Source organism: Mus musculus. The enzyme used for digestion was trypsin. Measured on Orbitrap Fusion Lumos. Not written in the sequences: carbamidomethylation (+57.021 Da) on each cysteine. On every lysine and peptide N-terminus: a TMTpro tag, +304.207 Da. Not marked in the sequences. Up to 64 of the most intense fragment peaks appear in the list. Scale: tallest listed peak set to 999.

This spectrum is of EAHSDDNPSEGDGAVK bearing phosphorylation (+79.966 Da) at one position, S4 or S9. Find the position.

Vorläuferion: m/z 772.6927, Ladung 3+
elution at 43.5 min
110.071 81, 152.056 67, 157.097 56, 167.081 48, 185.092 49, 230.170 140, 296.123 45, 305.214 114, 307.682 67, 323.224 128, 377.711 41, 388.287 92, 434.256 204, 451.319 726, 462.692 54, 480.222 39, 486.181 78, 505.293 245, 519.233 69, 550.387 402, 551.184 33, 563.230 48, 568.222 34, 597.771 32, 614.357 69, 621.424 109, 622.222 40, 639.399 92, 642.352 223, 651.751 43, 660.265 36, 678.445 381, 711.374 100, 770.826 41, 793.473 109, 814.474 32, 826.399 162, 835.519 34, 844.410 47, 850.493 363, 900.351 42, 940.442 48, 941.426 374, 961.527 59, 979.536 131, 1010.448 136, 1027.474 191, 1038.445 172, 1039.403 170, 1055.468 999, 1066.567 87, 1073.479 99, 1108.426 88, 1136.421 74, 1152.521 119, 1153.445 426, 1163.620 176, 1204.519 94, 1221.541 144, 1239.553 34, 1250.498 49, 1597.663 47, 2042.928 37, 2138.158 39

The peptide is EAHS(ph)DDNPSEGDGAVK; the site is S4. When tested against b6 at 1039.403, b7 at 1153.445 and y9 at 1163.620, the placement at S4 holds and the placement at S9 does not.

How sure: confident
Marked peaks: immonium H 110.07, internal PS-CO 157.10, internal PS-H2O 167.08, internal PS 185.09, intact tag 305.21, b1 434.26, y1 451.32, b5++ 462.69, internal PSEGD 486.18, b2 505.29, y2 550.39, b7-H2O++ 568.22, a3 614.36, y3 621.42, b3 642.35, b9-H2O++ 660.27, y4 678.45, b4-H3PO4 711.37, b12-H3PO4++ 770.83, y5 793.47, b5-H3PO4 826.40, y6 850.49, b6-H3PO4 941.43, y7-H2O 961.53, y7 979.54, b6 1039.40, b7-H3PO4 1055.47, y8 1066.57, b7-NH3 1136.42, b8-H3PO4 1152.52, b7 1153.45, y9 1163.62, b9-H3PO4 1239.55, b8 1250.50, b13-H3PO4 1597.66